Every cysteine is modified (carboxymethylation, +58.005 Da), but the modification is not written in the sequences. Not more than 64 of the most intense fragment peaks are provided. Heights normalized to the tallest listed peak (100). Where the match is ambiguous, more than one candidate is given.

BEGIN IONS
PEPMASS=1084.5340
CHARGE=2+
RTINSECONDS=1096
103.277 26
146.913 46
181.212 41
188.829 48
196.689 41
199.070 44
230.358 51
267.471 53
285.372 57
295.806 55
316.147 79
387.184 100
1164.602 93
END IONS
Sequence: TDVAIAGAAM(ox)SPATGAM(ox)SIATTK [about even]
Measured neutral mass: 2167.053 Da
Matched peaks: b2-H2O = 199.070 | b3 = 316.147 | b4 = 387.184 | y12 = 1164.602

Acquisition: The analysed material came from Homo sapiens. Recorded for this sample: material: sperm; extract: acid-extracted protamines, gel bands of protamine 1 and 2. Digestion protease: trypsin. Measured on Orbitrap Fusion Lumos.